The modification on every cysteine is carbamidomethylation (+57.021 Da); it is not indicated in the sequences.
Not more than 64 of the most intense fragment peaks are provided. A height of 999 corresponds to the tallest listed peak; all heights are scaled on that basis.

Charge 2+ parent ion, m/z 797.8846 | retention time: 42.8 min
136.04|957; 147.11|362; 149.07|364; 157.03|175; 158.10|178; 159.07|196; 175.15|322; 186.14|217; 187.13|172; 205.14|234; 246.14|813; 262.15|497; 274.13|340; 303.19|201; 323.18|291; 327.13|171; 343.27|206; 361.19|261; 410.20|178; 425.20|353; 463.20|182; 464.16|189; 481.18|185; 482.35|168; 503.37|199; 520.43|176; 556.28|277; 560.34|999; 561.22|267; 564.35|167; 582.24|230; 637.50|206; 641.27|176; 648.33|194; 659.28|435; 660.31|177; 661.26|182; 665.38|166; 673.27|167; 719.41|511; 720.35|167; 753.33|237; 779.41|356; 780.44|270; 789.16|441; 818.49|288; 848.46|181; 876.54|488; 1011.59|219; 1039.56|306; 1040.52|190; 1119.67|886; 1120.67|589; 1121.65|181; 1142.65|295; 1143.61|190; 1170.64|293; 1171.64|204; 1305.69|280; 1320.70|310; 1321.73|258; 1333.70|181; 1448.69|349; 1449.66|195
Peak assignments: 147.11 [y(1) +K], 262.15 [y(2) +D], 425.20 [y(3) +Y], 556.28 [y(4) +M], 719.41 [y(5) +Y], 848.46 [y(6) +E], 648.33 [b(6)], 876.54 [b(8) +VE], 1039.56 [b(9) +Y], 520.43 [b(9)++], 1170.64 [b(10) +M], 1333.70 [b(11) +Y], 1448.69 [b(12) +D], 303.19 [b(2)-NH3], 1011.59 [a(9)], 1305.69 [a(11)], 789.16 [prec-H2O++], 720.35 [y(5) isotope], 1040.52 [b(9) isotope], 1171.64 [b(10) isotope], 1449.66 [b(12) isotope]
Sequences that fit:
#1 YRGLGTVEYMYDK: very strong
PTMs: none
Chemical formula: C72H107N17O22S
Theoretical neutral mass: 1593.7497 Da
Explained intensity: 32%
Protein match: Acetyl-CoA carboxylase, putative (Tb08.10K10.720, Q57YR7)
Organism: Trypanosoma brucei
Neutral mass: 1593.755 Da

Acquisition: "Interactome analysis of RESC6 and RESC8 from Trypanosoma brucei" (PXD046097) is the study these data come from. The sample was taken from Trypanosoma brucei. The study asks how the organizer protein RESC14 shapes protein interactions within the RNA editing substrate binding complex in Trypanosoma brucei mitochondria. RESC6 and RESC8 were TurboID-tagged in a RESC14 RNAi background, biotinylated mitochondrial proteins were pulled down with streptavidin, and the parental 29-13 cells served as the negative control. Sample details: strain: procyclic form 29-13; material: mitochondrial extract; extract: streptavidin pulldown of biotinylated proteins; genotype: RESC6-TurboID, RESC14 RNAi. For digestion, trypsin was used. Instrument = Orbitrap Fusion Lumos; fragmentation = HCD. Fragments were measured at unit resolution, so match them within 0.5 m/z.